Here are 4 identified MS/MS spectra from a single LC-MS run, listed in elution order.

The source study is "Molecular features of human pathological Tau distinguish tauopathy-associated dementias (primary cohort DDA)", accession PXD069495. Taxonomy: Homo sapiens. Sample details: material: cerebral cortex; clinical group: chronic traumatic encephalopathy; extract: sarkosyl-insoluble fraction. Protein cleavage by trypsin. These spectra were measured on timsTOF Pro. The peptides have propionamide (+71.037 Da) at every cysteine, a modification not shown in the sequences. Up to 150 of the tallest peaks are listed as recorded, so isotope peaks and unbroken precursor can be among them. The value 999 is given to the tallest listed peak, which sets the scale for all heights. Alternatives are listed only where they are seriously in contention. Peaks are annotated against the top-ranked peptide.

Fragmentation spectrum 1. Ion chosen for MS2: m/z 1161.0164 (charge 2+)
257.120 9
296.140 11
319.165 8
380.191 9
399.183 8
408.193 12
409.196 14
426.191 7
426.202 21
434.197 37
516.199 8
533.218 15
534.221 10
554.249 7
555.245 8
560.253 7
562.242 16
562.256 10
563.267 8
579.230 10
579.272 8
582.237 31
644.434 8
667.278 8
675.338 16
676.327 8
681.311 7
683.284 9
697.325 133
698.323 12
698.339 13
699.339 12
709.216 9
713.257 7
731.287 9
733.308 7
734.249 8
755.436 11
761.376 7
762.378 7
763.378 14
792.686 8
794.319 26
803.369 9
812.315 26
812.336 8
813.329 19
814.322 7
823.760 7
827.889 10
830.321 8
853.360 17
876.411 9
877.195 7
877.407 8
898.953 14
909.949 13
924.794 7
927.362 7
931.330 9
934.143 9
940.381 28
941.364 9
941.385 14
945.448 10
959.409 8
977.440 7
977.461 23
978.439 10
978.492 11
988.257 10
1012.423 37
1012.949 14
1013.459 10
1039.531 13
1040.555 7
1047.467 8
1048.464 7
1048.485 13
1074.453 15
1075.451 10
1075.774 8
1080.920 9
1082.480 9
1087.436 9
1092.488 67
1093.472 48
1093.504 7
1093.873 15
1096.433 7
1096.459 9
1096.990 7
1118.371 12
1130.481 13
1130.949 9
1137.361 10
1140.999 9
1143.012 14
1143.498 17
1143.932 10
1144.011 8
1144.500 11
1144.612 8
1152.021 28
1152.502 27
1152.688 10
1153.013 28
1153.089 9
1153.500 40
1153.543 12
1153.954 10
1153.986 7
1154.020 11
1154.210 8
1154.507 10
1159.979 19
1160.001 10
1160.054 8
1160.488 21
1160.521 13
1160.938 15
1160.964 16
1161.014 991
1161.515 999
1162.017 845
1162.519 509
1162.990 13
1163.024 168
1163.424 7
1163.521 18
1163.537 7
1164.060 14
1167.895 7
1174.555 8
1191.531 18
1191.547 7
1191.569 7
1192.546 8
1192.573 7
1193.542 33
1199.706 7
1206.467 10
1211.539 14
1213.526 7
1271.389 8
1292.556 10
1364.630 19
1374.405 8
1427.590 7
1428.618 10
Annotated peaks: 319.165 y3 +GDK, 434.197 y4 +N(+0.98), 562.242 y5 +Q, 675.338 y6 +L, 762.378 y7 +S, 876.411 y8 +N, 977.461 y9 +T, 1092.488 y10 +D, 1191.547 y11 +V, 426.202 b4, 1130.481 b10, 408.193 b4-H2O, 582.237 b5-H2O, 683.284 b6-H2O, 812.315 b7-H2O, 813.329 b7-NH3, 940.381 b8-H2O, 941.364 b8-NH3, 1012.423 b9-NH3, 1211.539 b11-H2O, 1428.618 b13-NH3, 1152.021 parent-H2O++, 1152.502 parent-NH3++, 877.407 y8 iso1, 941.385 b8-H2O iso1, 1153.013 parent-NH3++ iso1, 1192.546 y11 iso1
Peptide call: EPAQCTEQATVDTNSLQN(+0.98)GDK
Probability: 0.95
Also possible: none in contention
Mods: deamidation on N18
Precursor mass error: +2.5 ppm
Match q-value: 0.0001

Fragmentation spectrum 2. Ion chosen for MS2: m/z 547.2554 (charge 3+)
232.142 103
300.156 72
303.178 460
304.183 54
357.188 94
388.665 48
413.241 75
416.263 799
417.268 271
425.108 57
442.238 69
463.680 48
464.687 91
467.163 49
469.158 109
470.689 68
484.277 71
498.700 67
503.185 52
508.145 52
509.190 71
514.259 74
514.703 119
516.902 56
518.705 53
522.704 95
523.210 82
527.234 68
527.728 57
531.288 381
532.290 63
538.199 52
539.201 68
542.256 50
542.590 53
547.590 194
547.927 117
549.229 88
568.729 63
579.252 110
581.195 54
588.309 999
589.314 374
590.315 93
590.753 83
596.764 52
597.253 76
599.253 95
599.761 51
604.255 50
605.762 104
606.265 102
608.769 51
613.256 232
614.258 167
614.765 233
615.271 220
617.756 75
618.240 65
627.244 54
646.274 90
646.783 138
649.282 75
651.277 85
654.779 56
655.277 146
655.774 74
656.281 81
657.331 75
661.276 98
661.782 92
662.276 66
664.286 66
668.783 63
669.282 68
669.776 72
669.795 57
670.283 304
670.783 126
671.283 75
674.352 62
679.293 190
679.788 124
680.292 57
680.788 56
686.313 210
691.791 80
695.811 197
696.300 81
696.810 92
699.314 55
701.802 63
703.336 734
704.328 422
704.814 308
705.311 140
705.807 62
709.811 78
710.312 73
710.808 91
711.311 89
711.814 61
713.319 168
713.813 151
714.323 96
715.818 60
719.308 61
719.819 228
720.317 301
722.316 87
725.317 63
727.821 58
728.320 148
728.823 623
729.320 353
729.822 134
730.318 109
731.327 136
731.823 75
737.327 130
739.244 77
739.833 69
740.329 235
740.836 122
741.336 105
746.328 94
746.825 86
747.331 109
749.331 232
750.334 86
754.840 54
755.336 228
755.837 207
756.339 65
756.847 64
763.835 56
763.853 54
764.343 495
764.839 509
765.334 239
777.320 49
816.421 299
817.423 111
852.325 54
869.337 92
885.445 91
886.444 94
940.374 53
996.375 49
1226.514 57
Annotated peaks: 232.142 y2 +GR, 303.178 y3 +A, 416.263 y4 +L, 531.288 y5 +D, 588.309 y6 +G, 869.337 y8 +LD(+52.91), 728.320 y14++, 763.835 y15++ +A, 413.241 b4, 484.277 b5 +A, 514.259 y5-NH3, 669.776 y13-H2O++, 719.308 y14-H2O++, 754.840 y15-H2O++, 755.336 y15-NH3++, 300.156 internal AVE, 304.183 y3 iso1, 417.268 y4 iso1, 532.290 y5 iso1, 589.314 y6 iso1, 590.315 y6 iso2, 755.837 y15-NH3++ iso1, 756.339 y15-NH3++ iso2, 756.847 y15-NH3++ iso3
Peptide call: LAVEALSSLDGDLAGR plus an iron(III) ion in place of three protons (+52.911 Da), site not determined
Probability: 0.90
Also possible: none in contention

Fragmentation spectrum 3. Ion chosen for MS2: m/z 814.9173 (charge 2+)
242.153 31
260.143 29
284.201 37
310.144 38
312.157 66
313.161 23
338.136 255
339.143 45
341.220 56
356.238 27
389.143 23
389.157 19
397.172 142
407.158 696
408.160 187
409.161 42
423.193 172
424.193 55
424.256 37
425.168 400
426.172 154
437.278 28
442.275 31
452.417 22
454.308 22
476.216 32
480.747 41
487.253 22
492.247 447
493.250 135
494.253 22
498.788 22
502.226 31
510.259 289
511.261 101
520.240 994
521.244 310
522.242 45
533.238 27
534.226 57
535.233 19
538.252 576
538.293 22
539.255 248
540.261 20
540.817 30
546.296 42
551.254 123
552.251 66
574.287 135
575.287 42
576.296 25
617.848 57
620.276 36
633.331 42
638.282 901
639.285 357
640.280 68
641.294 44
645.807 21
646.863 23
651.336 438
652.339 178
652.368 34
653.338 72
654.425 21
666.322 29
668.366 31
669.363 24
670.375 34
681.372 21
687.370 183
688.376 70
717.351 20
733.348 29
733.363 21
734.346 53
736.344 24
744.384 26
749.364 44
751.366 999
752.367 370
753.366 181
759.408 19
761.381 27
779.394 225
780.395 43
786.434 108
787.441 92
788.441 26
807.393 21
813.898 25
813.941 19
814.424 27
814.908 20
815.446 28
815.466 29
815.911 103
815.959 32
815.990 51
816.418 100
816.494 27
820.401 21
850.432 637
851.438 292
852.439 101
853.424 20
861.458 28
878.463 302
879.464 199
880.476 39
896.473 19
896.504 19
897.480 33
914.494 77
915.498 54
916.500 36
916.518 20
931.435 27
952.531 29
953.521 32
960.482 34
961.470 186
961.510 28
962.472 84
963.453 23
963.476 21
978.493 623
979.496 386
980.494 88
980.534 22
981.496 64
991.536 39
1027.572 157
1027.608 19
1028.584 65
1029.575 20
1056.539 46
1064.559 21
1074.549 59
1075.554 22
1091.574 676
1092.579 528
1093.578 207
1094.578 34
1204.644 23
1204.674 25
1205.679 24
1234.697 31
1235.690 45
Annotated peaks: 423.193 y3 +M(+15.99)EK, 551.254 y4 +Q, 638.282 y5 +S, 751.366 y6 +L, 850.432 y7 +V, 978.493 y8 +Q, 1091.574 y9 +L, 546.296 y9++, 1204.674 y10 +I, 759.408 y13++ +PES, 338.136 b3 +(-18.01)-EPE, 425.168 b4 +S, 538.252 b5 +I, 651.336 b6 +L, 779.394 b7 +Q, 878.463 b8 +V, 991.536 b9 +L, 487.253 y4-CH4SO, 533.238 y4-H2O, 534.226 y4-NH3, 574.287 y5-CH4SO, 620.276 y5-H2O, 687.370 y6-CH4SO, 733.348 y6-H2O, 734.346 y6-NH3, 786.434 y7-CH4SO, 914.494 y8-CH4SO, 960.482 y8-H2O, 961.470 y8-NH3, 480.747 y8-H2O++, 1074.549 y9-NH3, 407.158 b4-H2O, 520.240 b5-H2O, 633.331 b6-H2O, 761.381 b7-H2O, 310.144 a3, 397.172 a4, 510.259 a5, 341.220 internal LQV, 476.216 internal LSQM(+15.99), 668.366 internal PESILQ, 339.143 b3 iso1, 408.160 b4-H2O iso1, 409.161 b4-H2O iso2, 424.193 y3 iso1, 426.172 b4 iso1, 511.261 a5 iso1, 521.244 b5-H2O iso1, 522.242 b5-H2O iso2, 535.233 y4-NH3 iso1, 539.255 b5 iso1, 540.261 b5 iso2, 575.287 y5-CH4SO iso1, 639.285 y5 iso1, 652.339 b6 iso1, 653.338 b6 iso2, 669.363 internal PESILQ iso1, 688.376 y6-CH4SO iso1, 752.367 y6 iso1, 753.366 y6 iso2, 780.395 b7 iso1, 787.441 y7-CH4SO iso1, 788.441 y7-CH4SO iso2, 851.438 y7 iso1, 852.439 y7 iso2, 879.464 b8 iso1, 915.498 y8-CH4SO iso1, 916.500 y8-CH4SO iso2, 962.472 y8-NH3 iso1, 963.476 y8-NH3 iso2, 979.496 y8 iso1, 980.494 y8 iso2, 981.496 y8 iso3, 1075.554 y9-NH3 iso1, 1092.579 y9 iso1, 1093.578 y9 iso2, 1094.578 y9 iso3, 1205.679 y10 iso1
Peptide call: (-18.01)-EPESILQVLSQM(+15.99)EK
Probability: 0.90
Also possible: none in contention
Mods: cyclisation to pyroglutamate on the N-terminus and oxidation on M12
Precursor mass error: +4.5 ppm
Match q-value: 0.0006

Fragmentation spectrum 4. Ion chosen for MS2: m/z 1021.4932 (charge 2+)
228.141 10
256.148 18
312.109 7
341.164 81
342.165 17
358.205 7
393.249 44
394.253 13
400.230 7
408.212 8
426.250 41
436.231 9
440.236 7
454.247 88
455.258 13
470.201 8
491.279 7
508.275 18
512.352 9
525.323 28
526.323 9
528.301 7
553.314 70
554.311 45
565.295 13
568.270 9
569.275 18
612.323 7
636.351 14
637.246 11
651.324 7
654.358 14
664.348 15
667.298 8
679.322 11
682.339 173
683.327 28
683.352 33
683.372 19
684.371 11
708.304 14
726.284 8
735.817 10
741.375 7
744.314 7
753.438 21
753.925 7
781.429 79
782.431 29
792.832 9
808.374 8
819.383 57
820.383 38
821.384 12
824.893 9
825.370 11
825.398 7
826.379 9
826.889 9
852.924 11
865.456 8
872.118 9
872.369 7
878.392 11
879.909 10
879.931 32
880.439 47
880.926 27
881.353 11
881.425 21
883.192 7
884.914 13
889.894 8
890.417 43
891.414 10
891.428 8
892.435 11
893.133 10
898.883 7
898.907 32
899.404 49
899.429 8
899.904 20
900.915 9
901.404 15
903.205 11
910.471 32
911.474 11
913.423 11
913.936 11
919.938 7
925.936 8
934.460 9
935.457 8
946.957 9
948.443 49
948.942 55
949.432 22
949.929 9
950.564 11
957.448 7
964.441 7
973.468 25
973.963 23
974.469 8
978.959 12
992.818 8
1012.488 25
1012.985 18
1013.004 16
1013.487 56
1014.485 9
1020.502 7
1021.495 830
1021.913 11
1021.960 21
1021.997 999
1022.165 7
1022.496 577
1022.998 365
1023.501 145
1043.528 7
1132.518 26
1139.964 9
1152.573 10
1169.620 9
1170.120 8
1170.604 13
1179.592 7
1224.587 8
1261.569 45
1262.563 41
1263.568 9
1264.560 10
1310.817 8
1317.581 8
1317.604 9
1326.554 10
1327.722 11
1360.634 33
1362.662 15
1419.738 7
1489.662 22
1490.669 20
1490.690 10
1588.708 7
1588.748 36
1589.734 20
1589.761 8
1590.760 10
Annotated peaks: 393.249 y3 +FVK, 508.275 y4 +D, 819.383 y6 +HC, 890.417 y7 +A, 1132.518 y9 +NQ, 1261.569 y10 +E, 1360.634 y11 +V, 1489.662 y12 +E, 1588.748 y13 +V, 879.931 y15++ +GI, 341.164 b3 +PWG, 454.247 b4 +I, 553.314 b5 +V, 781.429 b7 +EV, 910.471 b8 +E, 1152.573 b10 +NQ, 825.370 b14++, 898.907 b15++ +F, 948.443 b16++ +V, 964.441 y16-NH3++, 436.231 b4-H2O, 664.348 b6-H2O, 889.894 b15-H2O++, 256.148 a2, 426.250 a4, 525.323 a5, 1012.488 parent-H2O++, 1021.495 parent++, 342.165 b3 iso1, 394.253 y3 iso1, 526.323 a5 iso1, 782.431 b7 iso1, 820.383 y6 iso1, 821.384 y6 iso2, 880.439 y15++ iso1, 891.414 y7 iso1, 899.404 b15++ iso1, 899.904 b15++ iso2, 911.474 b8 iso1, 948.942 b16++ iso1, 1012.985 parent-H2O++ iso1, 1021.997 parent++ iso1, 1022.496 parent++ iso2, 1022.998 parent++ iso3, 1262.563 y10 iso1, 1263.568 y10 iso2, 1490.669 y12 iso1, 1589.761 y13 iso1, 1590.760 y13 iso2
Peptide call: PWGIVEVENQAHCDFVK
Probability: 0.99
Also possible: none in contention
Mods: only the fixed ones
Precursor mass error: -0.4 ppm
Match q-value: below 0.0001